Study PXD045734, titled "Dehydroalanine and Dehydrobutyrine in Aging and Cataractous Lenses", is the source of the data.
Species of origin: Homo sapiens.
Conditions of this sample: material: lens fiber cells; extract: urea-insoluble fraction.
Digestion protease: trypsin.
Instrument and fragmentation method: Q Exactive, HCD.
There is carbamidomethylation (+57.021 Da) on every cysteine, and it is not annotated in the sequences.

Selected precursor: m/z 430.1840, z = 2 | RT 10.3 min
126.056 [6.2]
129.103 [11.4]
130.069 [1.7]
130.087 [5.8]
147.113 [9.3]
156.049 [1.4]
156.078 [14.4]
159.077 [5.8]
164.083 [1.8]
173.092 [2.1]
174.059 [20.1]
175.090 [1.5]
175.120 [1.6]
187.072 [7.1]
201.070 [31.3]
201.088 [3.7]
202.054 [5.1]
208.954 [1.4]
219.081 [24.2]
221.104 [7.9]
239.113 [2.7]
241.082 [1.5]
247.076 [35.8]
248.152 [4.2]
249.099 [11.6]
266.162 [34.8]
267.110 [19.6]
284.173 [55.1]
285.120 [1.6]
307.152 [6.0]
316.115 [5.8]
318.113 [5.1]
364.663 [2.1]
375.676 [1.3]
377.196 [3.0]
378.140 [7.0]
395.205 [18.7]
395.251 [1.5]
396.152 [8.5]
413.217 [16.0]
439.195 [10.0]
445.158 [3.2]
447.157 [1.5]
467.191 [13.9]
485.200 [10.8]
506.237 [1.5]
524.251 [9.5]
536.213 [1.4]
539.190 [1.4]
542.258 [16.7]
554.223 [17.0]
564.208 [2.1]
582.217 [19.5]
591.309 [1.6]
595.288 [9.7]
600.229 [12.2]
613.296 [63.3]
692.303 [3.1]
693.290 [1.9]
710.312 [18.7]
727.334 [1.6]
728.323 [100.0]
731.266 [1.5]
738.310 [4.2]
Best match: MDAQ[Deamidated]EHK
Confidence in the match: 99%
Formula: C34H54N10O14S | Error: -0.8 ppm | Source protein: Beta-crystallin B1 (CRYBB1, P53674) | Residues: 144-150 | Taxon: Homo sapiens | Neutral mass: 858.353 Da
Explained peaks:
- 728.323: y6
- 613.296: y5
- 284.173: y2
- 247.076: b2
- 266.162: y2-H2O
- 219.081: a2
- 267.110: int(EH)
- 710.312: y6-H2O
- 395.205: y3-H2O
- 542.258: y4
- 413.217: y3
- 467.191: int(AQ[Deamidated]EH)
- 249.099: int(EH-H2O)
- 129.103: y1-H2O
- 595.288: y5-H2O
- 524.251: y4-H2O
- 147.113: y1
- 396.152: int(Q[Deamidated]EH)
- 187.072: int(DA)
- 378.140: int(Q[Deamidated]EH-H2O)
- 307.152: y5++
- 316.115: int(DAQ[Deamidated])
- 159.077: int(DA-CO)
- 130.087: y1-NH3
- 318.113: b3
- 201.088: int(AQ[Deamidated])
- 445.158: int(DAQ[Deamidated]E)
- 239.113: int(EH-CO)
- 364.663: y6++
- 173.092: int(AQ[Deamidated]-CO)
- 447.157: b4